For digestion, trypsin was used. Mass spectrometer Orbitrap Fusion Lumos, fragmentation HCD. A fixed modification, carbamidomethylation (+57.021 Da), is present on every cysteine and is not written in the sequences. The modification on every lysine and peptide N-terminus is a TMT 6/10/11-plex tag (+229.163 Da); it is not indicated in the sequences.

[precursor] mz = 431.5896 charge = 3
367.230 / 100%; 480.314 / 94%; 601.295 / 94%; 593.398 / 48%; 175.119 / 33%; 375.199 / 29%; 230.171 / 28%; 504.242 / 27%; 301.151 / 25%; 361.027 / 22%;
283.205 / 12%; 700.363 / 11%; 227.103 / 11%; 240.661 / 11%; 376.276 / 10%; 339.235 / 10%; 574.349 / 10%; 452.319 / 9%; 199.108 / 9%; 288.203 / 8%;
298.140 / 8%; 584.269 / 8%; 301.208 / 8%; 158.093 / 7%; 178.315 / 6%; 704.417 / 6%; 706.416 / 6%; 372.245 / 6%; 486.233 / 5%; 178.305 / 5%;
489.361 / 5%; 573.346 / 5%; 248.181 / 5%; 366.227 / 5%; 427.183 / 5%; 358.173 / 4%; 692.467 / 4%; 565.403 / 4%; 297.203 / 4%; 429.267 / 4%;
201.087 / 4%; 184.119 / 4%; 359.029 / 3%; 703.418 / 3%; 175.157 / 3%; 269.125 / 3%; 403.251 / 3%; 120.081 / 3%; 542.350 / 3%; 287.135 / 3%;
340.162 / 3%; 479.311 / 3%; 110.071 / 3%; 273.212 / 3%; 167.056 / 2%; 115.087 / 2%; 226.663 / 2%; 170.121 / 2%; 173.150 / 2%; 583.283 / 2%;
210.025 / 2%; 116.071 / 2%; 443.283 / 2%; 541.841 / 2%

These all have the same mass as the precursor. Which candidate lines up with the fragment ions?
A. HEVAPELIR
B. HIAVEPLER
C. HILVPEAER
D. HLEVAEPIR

C. Looking at matched b and y ions, we get 4 for A, 5 for B, 13 for C and 6 for D.

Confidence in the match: 0.99
Assigned peaks: 175.12 -> y1+ | 375.20 -> y3+ | 504.24 -> y4+ | 601.30 -> y5+ | 301.15 -> y5++ | 700.36 -> y6+ | 367.23 -> b1+ | 184.12 -> b1++ | 480.31 -> b2+ | 240.66 -> b2++ | 593.40 -> b3+ | 297.20 -> b3++ | 692.47 -> b4+ | 158.09 -> y1-NH3+ | 287.14 -> y2-NH3+ | 358.17 -> y3-NH3+ | 486.23 -> y4-H2O+ | 583.28 -> y5-H2O+ | 584.27 -> y5-NH3+ | 339.24 -> a1+ | 452.32 -> a2+ | 565.40 -> a3+ | 199.11 -> PE-CO internal | 201.09 -> EA internal | 227.10 -> PE internal | 298.14 -> PEA internal | 427.18 -> PEAE internal | 110.07 -> imm(H) | 230.17 -> tag ion